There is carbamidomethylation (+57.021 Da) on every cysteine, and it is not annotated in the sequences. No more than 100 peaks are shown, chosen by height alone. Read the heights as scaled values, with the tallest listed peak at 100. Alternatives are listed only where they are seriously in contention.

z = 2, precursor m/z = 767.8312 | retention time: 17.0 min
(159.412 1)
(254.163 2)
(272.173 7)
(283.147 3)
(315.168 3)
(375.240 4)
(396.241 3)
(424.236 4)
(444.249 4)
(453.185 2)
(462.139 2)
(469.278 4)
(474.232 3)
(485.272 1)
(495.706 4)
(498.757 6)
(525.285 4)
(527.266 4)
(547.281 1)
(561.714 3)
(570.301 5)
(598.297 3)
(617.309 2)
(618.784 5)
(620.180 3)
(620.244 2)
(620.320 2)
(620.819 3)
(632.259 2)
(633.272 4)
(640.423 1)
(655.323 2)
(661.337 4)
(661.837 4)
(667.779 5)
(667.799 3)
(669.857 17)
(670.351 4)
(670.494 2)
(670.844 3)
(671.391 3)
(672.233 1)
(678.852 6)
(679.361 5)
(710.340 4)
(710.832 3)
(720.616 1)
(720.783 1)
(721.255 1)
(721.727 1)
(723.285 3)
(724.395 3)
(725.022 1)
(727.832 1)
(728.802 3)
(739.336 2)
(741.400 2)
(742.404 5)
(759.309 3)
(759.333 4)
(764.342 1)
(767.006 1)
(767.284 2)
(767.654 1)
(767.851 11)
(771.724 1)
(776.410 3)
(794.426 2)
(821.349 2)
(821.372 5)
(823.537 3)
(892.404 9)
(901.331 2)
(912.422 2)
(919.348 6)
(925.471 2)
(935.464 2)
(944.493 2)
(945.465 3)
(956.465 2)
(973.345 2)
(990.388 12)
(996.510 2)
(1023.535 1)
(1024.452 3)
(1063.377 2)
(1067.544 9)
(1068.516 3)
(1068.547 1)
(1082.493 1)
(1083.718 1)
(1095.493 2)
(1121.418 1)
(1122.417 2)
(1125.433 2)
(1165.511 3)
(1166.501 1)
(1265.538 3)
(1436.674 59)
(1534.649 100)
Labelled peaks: 272.173 (y(2)), 453.185 (y(3)), 620.180 (y(4)), 919.348 (y(7)), 990.388 (y(8)), 495.706 (y(8)²⁺), 1121.418 (y(9)), 632.259 (y(11)²⁺), 667.779 (y(12)²⁺), 1082.493 (b(11)), 254.163 (y(2)-H2O), 764.342 (y(6)-H3PO4), 821.372 (y(7)-H3PO4), 901.331 (y(7)-H2O), 892.404 (y(8)-H3PO4), 973.345 (y(8)-NH3), 618.784 (y(12)-H3PO4²⁺), 527.266 (b(6)-H2O), 598.297 (b(7)-H2O), 655.323 (b(8)-H2O), 1165.511 (b(12)-H3PO4), 759.309 (prec-NH3²⁺), 1534.649 (prec)
Top hit: VTAAAMAGNKS(+79.97)T(+79.97)PR
P(correct): 0.99
Theoretical neutral mass: 1533.6412 Da | Share of listed intensity explained: 40% | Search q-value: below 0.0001 | From protein: Nucleoprotein TPR (TPR, P12270) | Organism: Homo sapiens | Precursor neutral mass: 1533.648 Da | Order not fixed by the main ion series: V1-T2, G8-K10, P13-R14

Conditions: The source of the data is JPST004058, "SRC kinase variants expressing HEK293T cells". Organism of origin: Homo sapiens. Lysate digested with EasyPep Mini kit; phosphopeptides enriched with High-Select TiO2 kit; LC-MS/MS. The proteins underwent trypsin digestion.